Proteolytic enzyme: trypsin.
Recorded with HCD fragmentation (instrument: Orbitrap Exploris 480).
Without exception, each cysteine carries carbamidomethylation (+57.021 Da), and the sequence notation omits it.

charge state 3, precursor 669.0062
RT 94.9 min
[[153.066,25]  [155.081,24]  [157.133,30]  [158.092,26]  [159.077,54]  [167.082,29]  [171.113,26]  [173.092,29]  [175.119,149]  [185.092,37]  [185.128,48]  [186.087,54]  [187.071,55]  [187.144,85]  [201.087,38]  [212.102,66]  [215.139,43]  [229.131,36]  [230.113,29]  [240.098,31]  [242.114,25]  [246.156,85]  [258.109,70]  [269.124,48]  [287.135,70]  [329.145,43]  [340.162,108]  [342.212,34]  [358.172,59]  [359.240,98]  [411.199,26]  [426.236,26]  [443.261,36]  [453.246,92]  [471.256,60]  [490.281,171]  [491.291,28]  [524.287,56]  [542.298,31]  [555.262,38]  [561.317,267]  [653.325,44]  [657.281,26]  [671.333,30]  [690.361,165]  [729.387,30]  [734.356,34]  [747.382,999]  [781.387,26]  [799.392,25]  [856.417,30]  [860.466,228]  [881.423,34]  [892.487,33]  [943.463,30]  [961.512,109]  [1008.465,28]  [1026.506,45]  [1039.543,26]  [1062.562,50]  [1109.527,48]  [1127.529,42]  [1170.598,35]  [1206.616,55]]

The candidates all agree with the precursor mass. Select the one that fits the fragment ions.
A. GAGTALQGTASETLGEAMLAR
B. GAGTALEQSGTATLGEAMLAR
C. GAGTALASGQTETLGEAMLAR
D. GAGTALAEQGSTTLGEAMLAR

GAGTALAEQGSTTLGEAMLAR (D). Matches (b and y ions) = 13 for A, 13 for B, 14 for C and 19 for D.

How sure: firm, 99%
What each peak is: 175.119 = y1; 246.156 = y2; 359.240 = y3; 490.281 = y4; 561.317 = y5; 690.361 = y6; 747.382 = y7; 860.466 = y8; 961.512 = y9; 1062.562 = y10; 1206.616 = y12; 186.087 = b3; 287.135 = b4; 358.172 = b5; 471.256 = b6; 542.298 = b7; 671.333 = b8; 799.392 = b9; 856.417 = b10; 229.131 = y2-NH3; 342.212 = y3-NH3; 269.124 = b4-H2O; 340.162 = b5-H2O; 453.246 = b6-H2O; 524.287 = b7-H2O; 653.325 = b8-H2O; 781.387 = b9-H2O; 1127.529 = b13-H2O; 158.092 = a3; 443.261 = a6; 155.081 = internal TA-H2O; 157.133 = internal AL-CO; 159.077 = internal GT; 171.113 = internal LG; 173.092 = internal TA; 185.128 = internal AL; 187.071 = internal GE; 187.144 = internal TL-CO; 201.087 = internal AE; 212.102 = internal AGT-H2O; 215.139 = internal TL; 230.113 = internal AGT; 240.098 = internal EQ-H2O; 258.109 = internal EQ; 329.145 = internal AEQ